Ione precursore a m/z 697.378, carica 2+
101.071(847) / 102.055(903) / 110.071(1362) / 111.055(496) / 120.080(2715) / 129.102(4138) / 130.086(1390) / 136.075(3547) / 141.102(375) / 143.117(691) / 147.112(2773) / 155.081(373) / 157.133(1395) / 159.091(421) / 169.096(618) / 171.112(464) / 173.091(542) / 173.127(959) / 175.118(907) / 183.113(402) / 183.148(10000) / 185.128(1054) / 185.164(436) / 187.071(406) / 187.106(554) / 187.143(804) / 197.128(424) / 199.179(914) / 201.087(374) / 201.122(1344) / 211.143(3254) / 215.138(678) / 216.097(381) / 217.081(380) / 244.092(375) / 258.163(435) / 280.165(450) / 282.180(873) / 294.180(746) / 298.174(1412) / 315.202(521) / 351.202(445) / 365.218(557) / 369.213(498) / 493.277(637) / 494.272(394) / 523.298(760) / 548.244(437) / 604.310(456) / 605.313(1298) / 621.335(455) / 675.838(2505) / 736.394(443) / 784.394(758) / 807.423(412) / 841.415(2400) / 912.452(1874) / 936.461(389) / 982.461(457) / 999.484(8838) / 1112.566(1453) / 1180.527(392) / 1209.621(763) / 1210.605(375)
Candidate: LAPISAGYQQAFK (99%)
Modified residues: none
Chemical formula: C65H100N16O18
Backbone bonds with an ion: 11 of 12
Order not fixed by the main ion series: L1-A2
Fragment ions: 101.071 = imm. Q | 120.080 = imm. F | 129.102 = y1-H2O | 130.086 = y1-NH3 | 136.075 = imm. Y | 141.102 = internal-AP-CO | 147.112 = y1 | 157.133 = a2 | 169.096 = internal-AP | 173.127 = internal-IS-CO | 183.113 = internal-IS-H2O | 183.148 = internal-PI-CO | 185.128 = b2 | 201.122 = internal-IS | 211.143 = internal-PI | 216.097 = internal-SAG | 280.165 = internal-PIS-H2O | 282.180 = b3 | 294.180 = y2 | 298.174 = internal-PIS | 365.218 = y3 | 369.213 = internal-APIS | 493.277 = y4 | 604.310 = y5-NH3 | 605.313 = y11²⁺ | 621.335 = y5 | 784.394 = y6 | 841.415 = y7 | 912.452 = y8 | 982.461 = y9-NH3 | 999.484 = y9 | 1112.566 = y10 | 1209.621 = y11

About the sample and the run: The peptides come from proteins digested with trypsin. Acquisition: HCD on Q Exactive Plus.